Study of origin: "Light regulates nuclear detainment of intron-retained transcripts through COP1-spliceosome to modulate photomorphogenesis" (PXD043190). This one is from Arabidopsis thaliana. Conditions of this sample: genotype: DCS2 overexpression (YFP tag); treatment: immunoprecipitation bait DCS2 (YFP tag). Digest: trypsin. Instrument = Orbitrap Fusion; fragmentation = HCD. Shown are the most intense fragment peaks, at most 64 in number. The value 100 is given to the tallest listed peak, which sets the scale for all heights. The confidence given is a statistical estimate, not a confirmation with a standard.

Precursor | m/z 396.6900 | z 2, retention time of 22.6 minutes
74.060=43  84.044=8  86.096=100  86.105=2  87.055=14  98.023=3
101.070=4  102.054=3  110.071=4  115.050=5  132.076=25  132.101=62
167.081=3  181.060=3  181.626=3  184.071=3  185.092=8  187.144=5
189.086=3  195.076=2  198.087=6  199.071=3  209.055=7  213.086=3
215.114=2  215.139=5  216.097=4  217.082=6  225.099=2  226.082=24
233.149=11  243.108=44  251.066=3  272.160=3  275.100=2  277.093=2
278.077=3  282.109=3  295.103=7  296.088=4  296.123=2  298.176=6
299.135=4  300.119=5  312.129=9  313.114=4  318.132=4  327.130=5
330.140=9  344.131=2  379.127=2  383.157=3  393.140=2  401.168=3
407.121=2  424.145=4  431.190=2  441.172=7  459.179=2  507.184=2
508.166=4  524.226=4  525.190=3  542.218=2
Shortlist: {"NQSETTL": "98%"}
Precursor mass error: -0.8 ppm; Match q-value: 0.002; Precursor neutral mass: 791.365 Da; Order not shown by the fragments: N1-Q2
Assigned peaks:
74.060,imm. T
84.044,imm. E-H2O
86.096,imm. L/I
87.055,a1+
101.070,imm. Q
102.054,imm. E
132.101,y1+
189.086,int SE-CO
198.087,int QS-H2O
199.071,int SE-H2O
215.114,a2+
215.139,y2-H2O+
216.097,int QS
217.082,int SE
225.099,b2-H2O+
226.082,b2-NH3+
233.149,y2+
243.108,b2+
312.129,b3-H2O+
313.114,b3-NH3+
330.140,b3+
431.190,a4+
441.172,b4-H2O+
459.179,b4+
542.218,b5-H2O+